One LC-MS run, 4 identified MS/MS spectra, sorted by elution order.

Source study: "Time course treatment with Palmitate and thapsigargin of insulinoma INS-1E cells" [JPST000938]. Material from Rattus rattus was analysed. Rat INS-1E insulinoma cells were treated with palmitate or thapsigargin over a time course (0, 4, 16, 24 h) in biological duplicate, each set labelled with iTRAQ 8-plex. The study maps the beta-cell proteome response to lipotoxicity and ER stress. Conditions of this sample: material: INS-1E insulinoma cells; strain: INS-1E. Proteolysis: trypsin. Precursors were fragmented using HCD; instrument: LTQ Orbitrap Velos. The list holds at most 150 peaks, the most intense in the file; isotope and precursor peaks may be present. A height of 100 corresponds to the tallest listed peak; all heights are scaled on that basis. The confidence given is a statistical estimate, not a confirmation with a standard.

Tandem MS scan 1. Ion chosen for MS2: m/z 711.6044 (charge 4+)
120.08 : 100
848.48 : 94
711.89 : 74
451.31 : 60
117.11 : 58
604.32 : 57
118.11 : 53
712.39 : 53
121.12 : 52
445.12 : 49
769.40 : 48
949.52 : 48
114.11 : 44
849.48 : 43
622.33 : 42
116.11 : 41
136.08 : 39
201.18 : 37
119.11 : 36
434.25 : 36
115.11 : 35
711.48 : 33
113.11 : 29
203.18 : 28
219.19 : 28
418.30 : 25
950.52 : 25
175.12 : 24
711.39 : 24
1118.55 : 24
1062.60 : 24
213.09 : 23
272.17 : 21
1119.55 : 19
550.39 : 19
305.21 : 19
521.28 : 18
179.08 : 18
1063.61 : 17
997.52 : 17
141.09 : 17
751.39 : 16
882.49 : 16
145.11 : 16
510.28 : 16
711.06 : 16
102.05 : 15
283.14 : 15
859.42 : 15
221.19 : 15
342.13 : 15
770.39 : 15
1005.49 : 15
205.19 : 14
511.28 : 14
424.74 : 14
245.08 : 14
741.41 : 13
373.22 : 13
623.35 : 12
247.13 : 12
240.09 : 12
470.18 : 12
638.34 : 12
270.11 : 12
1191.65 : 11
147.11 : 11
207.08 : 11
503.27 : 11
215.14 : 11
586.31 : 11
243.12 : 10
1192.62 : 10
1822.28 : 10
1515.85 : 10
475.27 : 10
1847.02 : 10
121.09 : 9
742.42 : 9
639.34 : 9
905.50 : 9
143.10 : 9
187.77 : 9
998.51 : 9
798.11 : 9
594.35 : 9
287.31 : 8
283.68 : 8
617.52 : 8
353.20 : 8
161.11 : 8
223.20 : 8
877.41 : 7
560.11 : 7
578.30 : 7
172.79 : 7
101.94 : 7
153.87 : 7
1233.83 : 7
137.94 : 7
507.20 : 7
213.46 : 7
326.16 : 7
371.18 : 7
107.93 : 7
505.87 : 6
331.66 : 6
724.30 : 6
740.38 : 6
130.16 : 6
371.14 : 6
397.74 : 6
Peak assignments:
mz,ion
102.05,immonium E
113.11,reporter
114.11,reporter
115.11,reporter
116.11,reporter
117.11,reporter
118.11,reporter
119.11,reporter
121.12,reporter
175.12,y1+
247.13,y4-NH3++
270.11,int. GPD
272.17,y2+
305.21,intact tag
342.13,int. PDE
373.22,y3+
424.74,y7++
434.25,b1+
470.18,int. PDEQ
475.27,y8++
503.27,b2-H2O+
510.28,y4+
521.28,b2+
594.35,a3+
604.32,b3-H2O+
622.33,b3+
638.34,y5+
639.34,y5+ M+1
741.41,a4+
742.42,a4+ M+1
751.39,b4-H2O+
769.40,b4+
770.39,b4+ M+1
848.48,y7+
849.48,y7+ M+1
859.42,y15++
882.49,b5+
949.52,y8+
950.52,y8+ M+1
997.52,b6+
998.51,b6+ M+1
1062.60,y9+
1063.61,y9+ M+1
1191.65,y10+
First choice: [iTRAQ8plex]-ESTFLDEGPDEQEITPLQHTPR
Probability correct: 99%
Calculated monoisotopic mass: 2842.3928 Da

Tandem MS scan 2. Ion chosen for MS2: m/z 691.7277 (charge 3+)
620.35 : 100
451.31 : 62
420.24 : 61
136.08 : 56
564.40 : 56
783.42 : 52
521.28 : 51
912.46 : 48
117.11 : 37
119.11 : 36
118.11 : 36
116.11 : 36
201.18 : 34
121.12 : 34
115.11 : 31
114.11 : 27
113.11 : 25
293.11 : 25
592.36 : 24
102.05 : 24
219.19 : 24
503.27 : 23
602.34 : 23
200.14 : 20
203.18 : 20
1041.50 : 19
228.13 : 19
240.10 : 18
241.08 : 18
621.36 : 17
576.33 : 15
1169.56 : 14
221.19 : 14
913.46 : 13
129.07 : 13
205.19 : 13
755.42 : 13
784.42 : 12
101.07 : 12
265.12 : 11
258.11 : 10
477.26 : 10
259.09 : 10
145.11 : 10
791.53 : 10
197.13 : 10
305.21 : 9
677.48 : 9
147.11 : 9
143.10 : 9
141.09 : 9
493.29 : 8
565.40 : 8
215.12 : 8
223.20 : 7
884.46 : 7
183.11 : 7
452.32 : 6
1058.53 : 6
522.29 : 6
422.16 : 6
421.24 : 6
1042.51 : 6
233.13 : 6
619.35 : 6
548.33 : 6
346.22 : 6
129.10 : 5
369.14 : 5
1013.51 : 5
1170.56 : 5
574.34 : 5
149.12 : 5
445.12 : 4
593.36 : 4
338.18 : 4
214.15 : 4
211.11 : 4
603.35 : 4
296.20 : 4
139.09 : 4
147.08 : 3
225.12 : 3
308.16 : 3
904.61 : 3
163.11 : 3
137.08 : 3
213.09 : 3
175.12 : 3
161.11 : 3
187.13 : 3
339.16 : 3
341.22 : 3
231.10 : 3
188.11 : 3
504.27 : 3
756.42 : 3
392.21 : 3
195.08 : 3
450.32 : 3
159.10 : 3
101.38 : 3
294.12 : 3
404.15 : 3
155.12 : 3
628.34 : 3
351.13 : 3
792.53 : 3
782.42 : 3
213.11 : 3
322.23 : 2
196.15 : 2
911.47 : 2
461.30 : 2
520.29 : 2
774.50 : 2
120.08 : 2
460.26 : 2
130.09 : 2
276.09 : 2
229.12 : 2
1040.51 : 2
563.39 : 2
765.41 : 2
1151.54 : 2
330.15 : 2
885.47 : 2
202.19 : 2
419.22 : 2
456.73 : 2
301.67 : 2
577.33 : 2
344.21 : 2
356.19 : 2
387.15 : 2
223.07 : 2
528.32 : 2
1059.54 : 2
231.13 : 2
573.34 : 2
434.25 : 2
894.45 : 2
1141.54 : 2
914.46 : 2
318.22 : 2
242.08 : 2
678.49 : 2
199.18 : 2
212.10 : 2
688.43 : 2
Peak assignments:
mz,ion
101.07,immonium Q
102.05,immonium E
113.11,reporter
114.11,reporter
115.11,reporter
116.11,reporter
117.11,reporter
118.11,reporter
119.11,reporter
121.12,reporter
136.08,immonium Y
137.08,immonium Y M+1
200.14,int. IN-CO
228.13,int. IN
231.10,int. EE-CO
240.10,int. EQ-H2O
241.08,int. EE-H2O
242.08,int. EE-H2O M+1
258.11,int. EQ
259.09,int. EE
265.12,int. YE-CO
293.11,int. YE
294.12,int. YE M+1
305.21,intact tag
341.22,int. INI
356.19,int. QIN
369.14,int. EEQ-H2O
387.15,int. EEQ
404.15,int. YEE-H2O
420.24,b1+
421.24,b1+ M+1
422.16,int. YEE
451.31,y1+
452.32,y1+ M+1
493.29,a2+
503.27,b2-H2O+
504.27,b2-H2O+ M+1
521.28,b2+
522.29,b2+ M+1
564.40,y2+
565.40,y2+ M+1
592.36,a3+
593.36,a3+ M+1
602.34,b3-H2O+
603.35,b3-H2O+ M+1
620.35,b3+
621.36,b3+ M+1
677.48,y3+
678.49,y3+ M+1
755.42,a4+
756.42,a4+ M+1
765.41,b4-H2O+
774.50,y4-NH3+
783.42,b4+
784.42,b4+ M+1
791.53,y4+
792.53,y4+ M+1
884.46,a5+
885.47,a5+ M+1
894.45,b5-H2O+
904.61,y5+
912.46,b5+
913.46,b5+ M+1
914.46,b5+ M+2
1013.51,a6+
1041.50,b6+
1042.51,b6+ M+1
1151.54,b7-H2O+
1169.56,b7+
1170.56,b7+ M+1
First choice: [iTRAQ8plex]-DTVYEEQINILK[iTRAQ8plex]
Probability correct: 99%
Calculated monoisotopic mass: 2072.1615 Da
Protein: Unconventional myosin-Vb (Myo5b, P70569)

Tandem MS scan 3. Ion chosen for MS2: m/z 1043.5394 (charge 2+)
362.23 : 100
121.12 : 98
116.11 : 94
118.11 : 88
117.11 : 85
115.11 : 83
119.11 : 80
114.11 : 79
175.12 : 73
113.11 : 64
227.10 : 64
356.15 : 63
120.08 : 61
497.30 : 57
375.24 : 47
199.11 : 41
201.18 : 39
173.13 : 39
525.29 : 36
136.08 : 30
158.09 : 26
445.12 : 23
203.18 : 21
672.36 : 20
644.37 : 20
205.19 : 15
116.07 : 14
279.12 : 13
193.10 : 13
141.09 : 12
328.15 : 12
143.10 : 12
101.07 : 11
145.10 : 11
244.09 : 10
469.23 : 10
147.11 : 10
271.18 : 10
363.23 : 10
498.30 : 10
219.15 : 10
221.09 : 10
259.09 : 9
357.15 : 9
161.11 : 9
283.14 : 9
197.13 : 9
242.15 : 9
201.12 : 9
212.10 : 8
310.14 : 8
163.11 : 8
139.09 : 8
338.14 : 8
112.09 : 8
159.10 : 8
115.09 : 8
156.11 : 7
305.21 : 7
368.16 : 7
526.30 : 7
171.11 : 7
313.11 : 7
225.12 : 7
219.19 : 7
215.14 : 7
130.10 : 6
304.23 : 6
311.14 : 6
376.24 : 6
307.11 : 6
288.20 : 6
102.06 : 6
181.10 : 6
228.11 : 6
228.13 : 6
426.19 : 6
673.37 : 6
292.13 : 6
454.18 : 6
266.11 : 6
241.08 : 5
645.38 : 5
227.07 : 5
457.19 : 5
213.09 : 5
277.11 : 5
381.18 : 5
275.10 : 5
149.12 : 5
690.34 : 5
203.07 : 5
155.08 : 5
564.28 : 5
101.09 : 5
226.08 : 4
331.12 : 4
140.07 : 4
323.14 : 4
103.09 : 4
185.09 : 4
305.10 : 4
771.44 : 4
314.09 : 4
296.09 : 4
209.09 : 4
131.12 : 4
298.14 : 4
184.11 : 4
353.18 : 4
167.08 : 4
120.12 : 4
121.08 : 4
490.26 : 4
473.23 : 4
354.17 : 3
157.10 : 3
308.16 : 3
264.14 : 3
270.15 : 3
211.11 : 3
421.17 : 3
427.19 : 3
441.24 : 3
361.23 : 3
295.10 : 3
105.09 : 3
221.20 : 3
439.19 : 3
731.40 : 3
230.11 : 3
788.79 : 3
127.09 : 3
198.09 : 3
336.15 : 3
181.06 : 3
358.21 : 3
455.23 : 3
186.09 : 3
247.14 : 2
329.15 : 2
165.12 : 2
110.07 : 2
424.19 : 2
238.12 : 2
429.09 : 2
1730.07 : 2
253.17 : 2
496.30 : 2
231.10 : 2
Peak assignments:
mz,ion
101.07,immonium Q
102.06,immonium E
112.09,immonium R-NH3
113.11,reporter
114.11,reporter
115.11,reporter
116.11,reporter
117.11,reporter
118.11,reporter
119.11,reporter
120.12,reporter
121.12,reporter
136.08,immonium Y
158.09,y1-NH3+
175.12,y1+
271.18,y2-NH3+
288.20,y2+
305.21,intact tag
310.14,int. TPE-H2O
313.11,int. QDS-H2O
328.15,int. TPE
329.15,int. TPE M+1
331.12,int. QDS
338.14,int. PEE-H2O
356.15,int. PEE
357.15,int. PEE M+1
358.21,y3-NH3+
362.23,b1+
363.23,b1+ M+1
375.24,y3+
376.24,y3+ M+1
457.19,int. TPEE
469.23,int. PEEL
473.23,y4-NH3+
490.26,y4+
497.30,a2+
498.30,a2+ M+1
525.29,b2+
526.30,b2+ M+1
644.37,a3+
645.38,a3+ M+1
672.36,b3+
673.37,b3+ M+1
731.40,y6+
771.44,b4+
First choice: [iTRAQ8plex]-GYFVQTPEELQDSLR
Probability correct: 99%
Calculated monoisotopic mass: 2085.0685 Da

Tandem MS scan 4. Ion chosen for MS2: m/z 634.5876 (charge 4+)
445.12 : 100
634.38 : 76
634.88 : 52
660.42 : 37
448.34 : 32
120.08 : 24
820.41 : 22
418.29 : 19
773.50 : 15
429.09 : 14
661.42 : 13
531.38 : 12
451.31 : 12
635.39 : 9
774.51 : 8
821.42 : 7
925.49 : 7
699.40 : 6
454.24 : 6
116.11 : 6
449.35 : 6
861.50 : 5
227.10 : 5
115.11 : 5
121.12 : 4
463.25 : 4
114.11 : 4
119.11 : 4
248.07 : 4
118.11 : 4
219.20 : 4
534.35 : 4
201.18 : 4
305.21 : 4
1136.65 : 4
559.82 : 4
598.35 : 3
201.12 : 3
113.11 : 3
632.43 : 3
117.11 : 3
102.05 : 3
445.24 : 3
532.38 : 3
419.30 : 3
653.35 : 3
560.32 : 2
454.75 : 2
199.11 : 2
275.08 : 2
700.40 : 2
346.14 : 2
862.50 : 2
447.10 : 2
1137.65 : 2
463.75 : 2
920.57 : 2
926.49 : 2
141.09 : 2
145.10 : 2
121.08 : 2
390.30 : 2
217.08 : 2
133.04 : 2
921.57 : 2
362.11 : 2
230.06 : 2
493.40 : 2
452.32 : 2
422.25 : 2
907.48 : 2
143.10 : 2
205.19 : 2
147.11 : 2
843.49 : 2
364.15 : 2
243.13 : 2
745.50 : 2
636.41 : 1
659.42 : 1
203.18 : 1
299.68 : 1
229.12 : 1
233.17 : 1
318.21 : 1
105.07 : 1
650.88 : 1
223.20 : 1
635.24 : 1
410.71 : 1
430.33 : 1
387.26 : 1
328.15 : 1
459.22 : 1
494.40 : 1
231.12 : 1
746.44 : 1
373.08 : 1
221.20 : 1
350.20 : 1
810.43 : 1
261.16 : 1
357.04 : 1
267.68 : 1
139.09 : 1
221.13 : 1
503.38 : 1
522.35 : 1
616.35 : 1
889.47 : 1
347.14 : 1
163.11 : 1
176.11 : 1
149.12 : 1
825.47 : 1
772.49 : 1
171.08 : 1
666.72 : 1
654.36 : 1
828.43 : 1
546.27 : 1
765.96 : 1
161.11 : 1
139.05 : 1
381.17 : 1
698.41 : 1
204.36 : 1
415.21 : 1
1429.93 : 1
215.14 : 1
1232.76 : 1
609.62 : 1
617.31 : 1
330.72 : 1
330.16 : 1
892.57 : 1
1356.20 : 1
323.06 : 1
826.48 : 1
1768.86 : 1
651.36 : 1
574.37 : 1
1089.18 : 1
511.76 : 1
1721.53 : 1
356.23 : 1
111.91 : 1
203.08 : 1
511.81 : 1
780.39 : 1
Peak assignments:
mz,ion
102.05,immonium E
113.11,reporter
114.11,reporter
115.11,reporter
116.11,reporter
117.11,reporter
118.11,reporter
119.11,reporter
121.12,reporter
133.04,immonium C(cam)
267.68,y2-CH4SO++
299.68,y2++
305.21,intact tag
318.21,y3-CH4SO++
328.15,int. PET
330.16,int. TDL
346.14,int. FTD-H2O
347.14,int. FTD-H2O M+1
350.20,y3++
362.11,int. SC[Carbamidomethyl]N
364.15,int. FTD
390.30,a1+
418.29,b1+
419.30,b1+ M+1
451.31,y1+
452.32,y1+ M+1
454.24,y5-H2O++
454.75,y5-H2O++ M+1
463.25,y5++
463.75,y5++ M+1
503.38,a2+
511.76,y6-NH3++
531.38,b2+
532.38,b2+ M+1
534.35,y2-CH4SO+
598.35,y2+
632.43,a3+
635.39,y3-CH4SO+
660.42,b3+
661.42,b3+ M+1
699.40,y3+
700.40,y3+ M+1
745.50,a4+
773.50,b4+
774.51,b4+ M+1
810.43,y4-H2O+
861.50,y5-CH4SO+
862.50,y5-CH4SO+ M+1
892.57,a5+
907.48,y5-H2O+
920.57,b5+
921.57,b5+ M+1
925.49,y5+
926.49,y5+ M+1
1136.65,b7+
1137.65,b7+ M+1
First choice: [iTRAQ8plex]-LLELFTDLSC[Carbamidomethyl]NPETM[Oxidation]K[iTRAQ8plex]
Probability correct: 99%
Calculated monoisotopic mass: 2534.3222 Da
Protein: BRO1 domain-containing protein BROX (Brox, Q4V8K5)